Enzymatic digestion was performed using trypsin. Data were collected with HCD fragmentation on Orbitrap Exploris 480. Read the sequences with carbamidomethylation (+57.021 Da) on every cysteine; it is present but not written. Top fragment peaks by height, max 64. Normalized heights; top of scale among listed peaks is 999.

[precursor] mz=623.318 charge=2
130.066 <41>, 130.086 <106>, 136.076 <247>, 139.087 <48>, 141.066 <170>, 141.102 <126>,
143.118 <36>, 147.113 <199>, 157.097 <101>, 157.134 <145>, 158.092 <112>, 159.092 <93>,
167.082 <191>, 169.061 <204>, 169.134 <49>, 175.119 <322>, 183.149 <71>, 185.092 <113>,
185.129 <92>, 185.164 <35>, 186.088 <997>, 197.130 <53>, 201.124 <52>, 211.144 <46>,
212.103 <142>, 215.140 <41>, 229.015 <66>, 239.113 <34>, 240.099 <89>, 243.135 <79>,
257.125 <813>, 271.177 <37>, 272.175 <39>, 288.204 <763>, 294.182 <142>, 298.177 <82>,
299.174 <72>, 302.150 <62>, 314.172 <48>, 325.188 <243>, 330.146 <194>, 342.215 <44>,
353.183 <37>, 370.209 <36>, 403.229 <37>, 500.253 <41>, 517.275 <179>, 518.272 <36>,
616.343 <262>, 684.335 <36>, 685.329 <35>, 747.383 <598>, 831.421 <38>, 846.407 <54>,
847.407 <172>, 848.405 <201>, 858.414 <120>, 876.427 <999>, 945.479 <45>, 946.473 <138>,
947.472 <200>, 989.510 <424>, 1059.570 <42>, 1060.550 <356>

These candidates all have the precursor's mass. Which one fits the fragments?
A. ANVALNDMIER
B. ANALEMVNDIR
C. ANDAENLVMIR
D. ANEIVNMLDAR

B fits best.

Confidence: 99%
Marked peaks: 157.134 (int AL-CO), 158.092 (a2), 169.061 (b2-NH3), 175.119 (y1), 185.129 (int AL), 186.088 (b2), 215.140 (int LE-CO), 239.113 (b3-H2O), 240.099 (b3-NH3), 243.135 (int LE), 257.125 (b3), 271.177 (y2-NH3), 288.204 (y2), 299.174 (int NAL), 314.172 (int ALE), 342.215 (a4), 353.183 (b4-NH3), 370.209 (b4), 403.229 (y3), 500.253 (y4-NH3), 517.275 (y4), 616.343 (y5), 747.383 (y6), 858.414 (y7-H2O), 876.427 (y7), 989.510 (y8), 1060.550 (y9)